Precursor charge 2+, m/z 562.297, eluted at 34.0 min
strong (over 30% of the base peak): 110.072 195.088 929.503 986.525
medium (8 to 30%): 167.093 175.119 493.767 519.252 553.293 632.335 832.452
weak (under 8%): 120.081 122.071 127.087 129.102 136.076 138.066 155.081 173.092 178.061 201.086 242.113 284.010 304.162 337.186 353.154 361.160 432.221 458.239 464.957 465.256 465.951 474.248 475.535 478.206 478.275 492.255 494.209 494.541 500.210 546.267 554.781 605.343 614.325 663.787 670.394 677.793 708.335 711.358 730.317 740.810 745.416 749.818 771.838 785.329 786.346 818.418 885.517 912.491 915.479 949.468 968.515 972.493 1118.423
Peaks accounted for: 110.07 = imm(H), 127.09 = internal GP-CO, 155.08 = internal GP, 167.09 = a2, 175.12 = y1, 195.09 = b2, 242.11 = internal GPS, 304.16 = y2, 361.16 = b4-H2O, 432.22 = y3, 465.26 = y8^2+, 474.25 = b5-H2O, 492.26 = b5, 493.77 = y9^2+, 519.25 = y4, 553.29 = precursor-H2O^2+, 605.34 = b6, 614.33 = y5-H2O, 632.34 = y5, 745.42 = y6, 832.45 = y7, 929.50 = y8, 949.47 = b9, 968.52 = y9-H2O, 986.53 = y9
Top candidate: HGPSLLSQER
Probability: 0.99
Modified residues: none | Elemental formula: C47H78N16O16 | Calculated monoisotopic mass: 1122.5782 Da | Explained intensity: 81% | Source protein: PI-PLC X domain-containing protein 2 (PLCXD2, Q0VAA5) | Order not shown by the fragments: none

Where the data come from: Biological source: Homo sapiens. The fragmentation method was HCD.